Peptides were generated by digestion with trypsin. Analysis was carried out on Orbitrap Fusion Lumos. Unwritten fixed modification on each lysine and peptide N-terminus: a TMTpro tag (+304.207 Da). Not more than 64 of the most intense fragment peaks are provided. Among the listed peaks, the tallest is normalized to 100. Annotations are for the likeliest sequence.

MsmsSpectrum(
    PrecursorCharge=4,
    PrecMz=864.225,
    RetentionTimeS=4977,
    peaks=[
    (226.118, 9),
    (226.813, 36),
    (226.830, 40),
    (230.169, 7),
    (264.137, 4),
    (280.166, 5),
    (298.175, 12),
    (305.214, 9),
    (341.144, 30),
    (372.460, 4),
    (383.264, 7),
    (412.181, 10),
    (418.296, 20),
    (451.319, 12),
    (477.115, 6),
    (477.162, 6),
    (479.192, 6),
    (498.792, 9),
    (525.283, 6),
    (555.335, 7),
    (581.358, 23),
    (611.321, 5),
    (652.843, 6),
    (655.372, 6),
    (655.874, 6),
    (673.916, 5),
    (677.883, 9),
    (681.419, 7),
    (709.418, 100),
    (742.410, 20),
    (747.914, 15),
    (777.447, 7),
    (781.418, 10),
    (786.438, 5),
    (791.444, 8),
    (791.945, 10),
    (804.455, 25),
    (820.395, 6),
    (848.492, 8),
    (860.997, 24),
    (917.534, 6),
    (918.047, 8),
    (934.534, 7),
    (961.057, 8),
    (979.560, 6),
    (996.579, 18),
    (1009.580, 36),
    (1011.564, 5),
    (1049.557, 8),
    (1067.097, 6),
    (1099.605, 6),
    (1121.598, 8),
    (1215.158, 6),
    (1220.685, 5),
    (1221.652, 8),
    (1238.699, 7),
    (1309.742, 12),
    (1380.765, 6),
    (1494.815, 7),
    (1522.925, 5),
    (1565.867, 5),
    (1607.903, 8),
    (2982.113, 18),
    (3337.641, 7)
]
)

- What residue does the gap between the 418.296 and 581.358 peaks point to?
  A gap of 163.062 fits tyrosine (Y), residue mass 163.063.

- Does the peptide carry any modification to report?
  Yes. Present: deamidation on Q19.

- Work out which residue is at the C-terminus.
  Lysine (K).

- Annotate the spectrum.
  y1 at 451.319, y5 at 996.579, y5(2+) at 498.792, y6(2+) at 555.335, y7 at 1238.699, y8 at 1309.742, y8(2+) at 655.372, y9 at 1380.765, y10 at 1494.815, y10(2+) at 747.914, y11 at 1607.903, y11(2+) at 804.455, y12(2+) at 860.997, y13(2+) at 917.534, y14(2+) at 961.057, y15(2+) at 1009.580, b1 at 418.296, b2 at 581.358, b3 at 709.418, b5 at 934.534, b6 at 1049.557, b8 at 1221.652, y5-NH3 at 979.560, y7-H2O at 1220.685, a3 at 681.419, internal QP at 226.118, internal PSL-H2O at 280.166, internal PSL at 298.175, internal PQD at 341.144, internal PQDA at 412.181, whole tag at 305.214, y8(2+) M+1 at 655.874

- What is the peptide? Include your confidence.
  LYQPQDATTNPSLILNAAQ(+0.98)IPEYRK
Assignment confidence: 0.99

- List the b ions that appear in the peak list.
  b1, b2, b3, b5, b6 and b8.